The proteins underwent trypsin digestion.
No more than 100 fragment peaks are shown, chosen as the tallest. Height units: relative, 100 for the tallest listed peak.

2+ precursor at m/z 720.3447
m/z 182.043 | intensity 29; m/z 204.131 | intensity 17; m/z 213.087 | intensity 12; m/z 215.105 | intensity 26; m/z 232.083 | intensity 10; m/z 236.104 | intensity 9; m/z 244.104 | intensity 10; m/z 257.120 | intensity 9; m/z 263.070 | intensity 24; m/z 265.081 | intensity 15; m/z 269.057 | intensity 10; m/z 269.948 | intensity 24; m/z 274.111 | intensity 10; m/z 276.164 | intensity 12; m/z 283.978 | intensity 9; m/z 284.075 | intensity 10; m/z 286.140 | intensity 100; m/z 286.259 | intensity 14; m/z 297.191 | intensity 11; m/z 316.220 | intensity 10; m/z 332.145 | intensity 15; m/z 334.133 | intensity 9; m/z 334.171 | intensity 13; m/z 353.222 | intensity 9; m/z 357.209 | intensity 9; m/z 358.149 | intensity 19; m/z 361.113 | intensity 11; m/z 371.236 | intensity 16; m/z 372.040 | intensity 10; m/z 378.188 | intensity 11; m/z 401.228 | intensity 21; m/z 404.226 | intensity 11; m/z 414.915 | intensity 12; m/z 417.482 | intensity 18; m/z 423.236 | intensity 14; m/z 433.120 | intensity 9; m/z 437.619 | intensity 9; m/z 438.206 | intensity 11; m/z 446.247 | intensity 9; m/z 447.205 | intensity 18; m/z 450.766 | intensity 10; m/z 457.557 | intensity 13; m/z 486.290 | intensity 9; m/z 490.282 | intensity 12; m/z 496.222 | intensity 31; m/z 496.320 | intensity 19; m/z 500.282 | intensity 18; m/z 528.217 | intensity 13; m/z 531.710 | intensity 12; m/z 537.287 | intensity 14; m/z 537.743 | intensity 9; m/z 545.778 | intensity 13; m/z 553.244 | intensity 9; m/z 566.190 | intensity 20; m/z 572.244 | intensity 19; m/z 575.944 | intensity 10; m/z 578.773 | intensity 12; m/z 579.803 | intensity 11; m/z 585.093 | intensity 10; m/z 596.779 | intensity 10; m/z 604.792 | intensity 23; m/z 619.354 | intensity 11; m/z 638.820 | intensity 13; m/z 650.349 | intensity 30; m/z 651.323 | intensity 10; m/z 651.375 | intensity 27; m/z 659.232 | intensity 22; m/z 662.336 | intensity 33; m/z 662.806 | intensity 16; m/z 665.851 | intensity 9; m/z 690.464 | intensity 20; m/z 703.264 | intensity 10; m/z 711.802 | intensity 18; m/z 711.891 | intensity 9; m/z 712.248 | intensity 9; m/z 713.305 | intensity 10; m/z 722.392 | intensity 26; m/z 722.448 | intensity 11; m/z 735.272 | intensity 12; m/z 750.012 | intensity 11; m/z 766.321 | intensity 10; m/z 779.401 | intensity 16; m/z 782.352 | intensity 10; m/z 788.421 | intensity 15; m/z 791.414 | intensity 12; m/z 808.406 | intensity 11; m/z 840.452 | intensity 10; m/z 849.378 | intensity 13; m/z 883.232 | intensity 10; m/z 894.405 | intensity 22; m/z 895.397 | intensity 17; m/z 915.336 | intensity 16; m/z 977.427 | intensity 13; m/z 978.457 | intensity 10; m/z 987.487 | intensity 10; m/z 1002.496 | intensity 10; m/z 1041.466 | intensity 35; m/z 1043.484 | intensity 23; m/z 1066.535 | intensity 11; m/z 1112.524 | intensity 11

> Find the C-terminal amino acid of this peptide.
That is arginine (R).

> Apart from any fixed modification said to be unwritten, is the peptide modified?
Yes, modified as follows: oxidation on M5.

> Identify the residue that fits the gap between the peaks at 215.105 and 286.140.
Difference 71.035, in line with alanine (A) (residue mass 71.037).

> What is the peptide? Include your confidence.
{"VDALM[+15.9949]DEINFTR": "firm, 99%"}

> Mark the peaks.
276.164 y2, 423.236 y3, 537.287 y4, 779.401 y6, 1041.466 y8, 215.105 b2, 286.140 b3, 604.792 y10-17(2+)

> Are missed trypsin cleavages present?
Count: 0.

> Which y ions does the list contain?
y2, y3, y4, y6 and y8.

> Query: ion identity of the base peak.
The ion observed at m/z 286.140 is b3. It represents the first 3 residues (VDA), charge 1+.

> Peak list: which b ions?
b2 and b3.